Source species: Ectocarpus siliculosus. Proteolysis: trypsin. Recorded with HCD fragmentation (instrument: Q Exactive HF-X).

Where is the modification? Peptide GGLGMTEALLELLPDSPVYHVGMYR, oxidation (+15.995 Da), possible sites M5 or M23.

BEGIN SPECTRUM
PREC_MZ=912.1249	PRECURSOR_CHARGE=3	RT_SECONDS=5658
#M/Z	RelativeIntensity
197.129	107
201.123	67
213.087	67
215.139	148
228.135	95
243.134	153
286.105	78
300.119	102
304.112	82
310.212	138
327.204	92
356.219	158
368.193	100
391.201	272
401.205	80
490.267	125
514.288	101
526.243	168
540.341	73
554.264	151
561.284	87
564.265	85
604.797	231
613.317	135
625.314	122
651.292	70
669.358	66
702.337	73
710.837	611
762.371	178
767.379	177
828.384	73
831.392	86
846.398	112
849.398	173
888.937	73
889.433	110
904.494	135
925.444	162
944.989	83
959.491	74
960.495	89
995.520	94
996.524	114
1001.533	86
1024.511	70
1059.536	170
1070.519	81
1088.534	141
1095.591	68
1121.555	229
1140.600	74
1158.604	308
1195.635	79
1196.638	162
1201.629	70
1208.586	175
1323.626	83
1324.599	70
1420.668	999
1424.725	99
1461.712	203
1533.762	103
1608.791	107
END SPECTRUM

The modification is located at M5, i.e. GGLGM(ox)TEALLELLPDSPVYHVGMYR. Fits M5, not M23: y10(2+) at 604.797, y12(2+) at 710.837 and y12 at 1420.668.

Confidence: 0.99
Fragment ions: y4 (526.24), y5 +V (625.31), y6 +H (762.37), y7 +Y (925.44), y8 +V (1024.51), y9 +P (1121.56), y9(2+) (561.28), y10 +S (1208.59), y10(2+) (604.80), y11 +D (1323.63), y12 +P (1420.67), y12(2+) (710.84), y13 +L (1533.76), y13(2+) (767.38), y16(2+) +LEL (944.99), y17(2+) +L (1001.53), b3 +GGL (228.14), b9 (846.40), b10 +L (959.49), b11 +E (1088.53), b12 +L (1201.63), y12-17(2+) (702.34), b5-64 (368.19), b9-18 (828.38), b11-18 (1070.52), int PV (197.13), int PD (213.09), int LE (243.13), int PDS (300.12), int LLE (356.22), b10 iso1 (960.50)
Probable co-eluting peptide: ITLADITVASALVYPM(ox)K/2 at m/z 911.51, with b2 (215.14), y3 (391.20), b5 (514.29), y4 (554.26), y9 (995.52), y11 (1195.64)